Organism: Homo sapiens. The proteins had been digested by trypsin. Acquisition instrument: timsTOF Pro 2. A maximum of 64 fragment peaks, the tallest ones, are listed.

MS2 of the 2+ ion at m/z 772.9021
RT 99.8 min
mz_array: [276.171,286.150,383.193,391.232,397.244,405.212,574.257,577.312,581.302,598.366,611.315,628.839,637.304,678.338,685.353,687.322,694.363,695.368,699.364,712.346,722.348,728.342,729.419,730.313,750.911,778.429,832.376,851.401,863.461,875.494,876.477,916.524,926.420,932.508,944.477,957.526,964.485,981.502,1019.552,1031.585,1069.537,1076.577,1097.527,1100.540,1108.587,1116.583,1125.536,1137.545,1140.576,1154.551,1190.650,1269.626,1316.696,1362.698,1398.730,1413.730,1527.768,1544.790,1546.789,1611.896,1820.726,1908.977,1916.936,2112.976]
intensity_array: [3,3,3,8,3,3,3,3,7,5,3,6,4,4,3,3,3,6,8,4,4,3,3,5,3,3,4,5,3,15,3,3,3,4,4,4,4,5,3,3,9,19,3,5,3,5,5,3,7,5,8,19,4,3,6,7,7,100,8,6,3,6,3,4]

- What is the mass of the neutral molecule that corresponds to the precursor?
  Subtract 1.00728 from the m/z and multiply the result by 2: 1543.790 Da.

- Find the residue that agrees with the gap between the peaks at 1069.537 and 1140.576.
  Measured gap 71.039 versus residue mass 71.037: a match to alanine (A).

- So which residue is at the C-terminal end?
  Residue: lysine (K).

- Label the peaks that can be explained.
  y3 +PFK at 391.232, y4 +W[+3.9949] at 581.302, y8 at 1069.537, y9 +A at 1140.576, y10 +E at 1269.626, y11²⁺ +K at 699.364, b2 +FK at 276.171, b3 +E at 405.212, b7 at 851.401, b8 +L at 964.485, b9 +W[+3.9949] at 1154.551, b6-NH3 at 687.322, b9-NH3 at 1137.545, prec at 1544.790

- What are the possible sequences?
  FKEANNFLW[+3.9949]PFK
Probability correct: 0.90
Could also be: nothing close

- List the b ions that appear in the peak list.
  b2, b3, b7, b8 and b9.